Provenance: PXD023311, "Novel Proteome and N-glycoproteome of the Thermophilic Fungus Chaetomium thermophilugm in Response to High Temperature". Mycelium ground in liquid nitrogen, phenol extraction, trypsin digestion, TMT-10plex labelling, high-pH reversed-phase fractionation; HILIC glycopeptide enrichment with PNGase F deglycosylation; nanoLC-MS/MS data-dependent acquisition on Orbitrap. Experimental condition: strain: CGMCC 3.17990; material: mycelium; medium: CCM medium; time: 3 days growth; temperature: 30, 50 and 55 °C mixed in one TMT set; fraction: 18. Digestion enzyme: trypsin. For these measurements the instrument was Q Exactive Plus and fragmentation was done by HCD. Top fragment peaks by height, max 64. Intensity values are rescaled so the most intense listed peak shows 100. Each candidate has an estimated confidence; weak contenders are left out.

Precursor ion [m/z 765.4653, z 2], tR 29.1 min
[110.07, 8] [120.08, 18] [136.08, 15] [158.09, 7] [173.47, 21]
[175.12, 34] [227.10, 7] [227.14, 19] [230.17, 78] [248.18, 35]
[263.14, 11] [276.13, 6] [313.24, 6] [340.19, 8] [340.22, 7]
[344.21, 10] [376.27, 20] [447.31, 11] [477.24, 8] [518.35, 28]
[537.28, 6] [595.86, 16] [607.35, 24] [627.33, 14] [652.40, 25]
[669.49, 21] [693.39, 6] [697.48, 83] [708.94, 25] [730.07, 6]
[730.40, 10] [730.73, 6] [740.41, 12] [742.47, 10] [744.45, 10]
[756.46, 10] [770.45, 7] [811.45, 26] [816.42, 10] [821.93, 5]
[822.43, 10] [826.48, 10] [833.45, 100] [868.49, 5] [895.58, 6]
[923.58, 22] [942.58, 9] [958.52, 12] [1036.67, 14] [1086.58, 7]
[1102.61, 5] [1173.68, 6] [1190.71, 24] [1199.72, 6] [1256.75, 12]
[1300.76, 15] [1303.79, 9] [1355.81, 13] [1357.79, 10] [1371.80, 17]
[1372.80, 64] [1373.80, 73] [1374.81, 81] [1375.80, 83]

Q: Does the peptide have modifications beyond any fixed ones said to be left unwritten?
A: Yes - acetylation on the N-terminus and a TMT 6/10/11-plex tag on K4.

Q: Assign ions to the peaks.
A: 175.12 y1 +R; 607.35 y5; 833.45 y7 +PE; 1190.71 y8 +K[TMT6plex]; 595.86 y8^2; 1303.79 y9 +L; 652.40 y9^2; 708.94 y10^2 +L; 227.14 b2 +[Acetyl]-AL; 340.22 b3 +L; 697.48 b4 +K[TMT6plex]; 923.58 b6 +PE; 1036.67 b7 +L; 1199.72 b8 +Y; 1256.75 b9 +G; 1355.81 b10 +V; 158.09 y1-17; 477.24 y4-17; 816.42 y7-17; 1173.68 y8-17; 669.49 a4; 895.58 a6; 756.46 precursor-18^2; 340.19 internal-PEL; 136.08 Y immonium; 230.17 tag ion

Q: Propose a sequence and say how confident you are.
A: [Acetyl]-ALLK[TMT6plex]PELYGVR
Estimated probability: 0.99

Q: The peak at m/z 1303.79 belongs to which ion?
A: m/z 1303.79 is identified as y9, representing the last 9 residues (LKPELYGVR), charge 1+.

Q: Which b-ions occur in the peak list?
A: b2, b3, b4, b6, b7, b8, b9 and b10.